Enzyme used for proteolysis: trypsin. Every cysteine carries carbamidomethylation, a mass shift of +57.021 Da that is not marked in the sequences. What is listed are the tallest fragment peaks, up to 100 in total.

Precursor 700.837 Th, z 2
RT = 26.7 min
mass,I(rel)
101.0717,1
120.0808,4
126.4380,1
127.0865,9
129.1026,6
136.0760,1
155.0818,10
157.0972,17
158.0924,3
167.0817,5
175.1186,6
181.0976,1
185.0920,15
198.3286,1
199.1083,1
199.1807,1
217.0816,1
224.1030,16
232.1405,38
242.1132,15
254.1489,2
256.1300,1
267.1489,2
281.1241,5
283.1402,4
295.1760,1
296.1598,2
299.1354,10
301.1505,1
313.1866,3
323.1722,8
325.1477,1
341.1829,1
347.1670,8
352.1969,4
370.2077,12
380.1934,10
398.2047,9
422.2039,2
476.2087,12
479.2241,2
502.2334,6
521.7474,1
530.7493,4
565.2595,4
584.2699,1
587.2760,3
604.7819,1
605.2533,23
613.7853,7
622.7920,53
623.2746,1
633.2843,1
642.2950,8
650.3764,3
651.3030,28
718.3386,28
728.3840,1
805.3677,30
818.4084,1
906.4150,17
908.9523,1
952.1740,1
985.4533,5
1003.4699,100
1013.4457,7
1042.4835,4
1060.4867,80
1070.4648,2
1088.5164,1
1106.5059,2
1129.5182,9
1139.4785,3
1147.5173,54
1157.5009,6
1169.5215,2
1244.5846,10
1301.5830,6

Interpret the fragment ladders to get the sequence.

The 2+ precursor at m/z 700.837 corresponds to a neutral mass of 1399.659 Da.

y fragments, read from the C-terminus, starting with one water and one proton (19.018):
y1 175.1186: +156.1008 = R
y2 232.1405: +57.0219 = G
y3 347.1670: +115.0265 = D
y4 476.2087: +129.0417 = E
y5 605.2533: +129.0446 = E
y6 718.3386: +113.0853 = L/I
y7 805.3677: +87.0291 = S
y8 906.4150: +101.0473 = T
y9 1003.4699: +97.0549 = P
y10 1060.4867: +57.0168 = G
y11 1147.5173: +87.0306 = S
y12 1244.5846: +97.0673 = P
How far from the last y ion to MH+? 156.08 = a gap (could be R, or G + V, in either order)

Starting from a proton (1.007), the b series reads from the N-terminus:
b? 157.0972: +156.0899 = a gap (could be R, or G + V, in either order)
b? 254.1489: +97.0517 = P
b? 341.1829: +87.0340 = S
b? 398.2047: +57.0218 = G
b? 1169.5215: +771.3168 = an open gap
Interval from the last b ion to the full peptide (MH+ less H2O): 213.13 = a gap (could be G + R, in either order)

These singly charged ions give only part of the sequence: <156.0899>PSGPTSLEEDGR. Any L could be I.

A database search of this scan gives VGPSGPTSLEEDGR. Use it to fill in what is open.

VG weighs 156.090, for the gap of 156.0899.
Calculated mass 1399.658 Da; observed 1399.659 Da.

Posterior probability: 0.99
Fragment ions: 175.1186 [y1 +R]; 232.1405 [y2 +G]; 347.1670 [y3 +D]; 476.2087 [y4 +E]; 605.2533 [y5 +E]; 718.3386 [y6 +L]; 805.3677 [y7 +S]; 906.4150 [y8 +T]; 1003.4699 [y9 +P]; 502.2334 [y9(2+)]; 1060.4867 [y10 +G]; 530.7493 [y10(2+)]; 1147.5173 [y11 +S]; 1244.5846 [y12 +P]; 622.7920 [y12(2+)]; 1301.5830 [y13 +G]; 651.3030 [y13(2+)]; 157.0972 [b2 +VG]; 254.1489 [b3 +P]; 341.1829 [b4 +S]; 398.2047 [b5 +G]; 1169.5215 [b12]; 158.0924 [y1-NH3]; 985.4533 [y9-H2O]; 1042.4835 [y10-H2O]; 521.7474 [y10-H2O(2+)]; 1129.5182 [y11-H2O]; 565.2595 [y11-H2O(2+)]; 613.7853 [y12-H2O(2+)]; 642.2950 [y13-H2O(2+)]; 323.1722 [b4-H2O]; 380.1934 [b5-H2O]; 129.1026 [a2]; 313.1866 [a4]; 370.2077 [a5]; 127.0865 [int GP-CO]; 155.0818 [int GP]; 167.0817 [int PS-H2O]; 181.0976 [int PT-H2O]; 185.0920 [int PS]; 199.1083 [int PT]; 224.1030 [int GPS-H2O]; 242.1132 [int GPS]; 256.1300 [int GPT]; 299.1354 [int GPSG]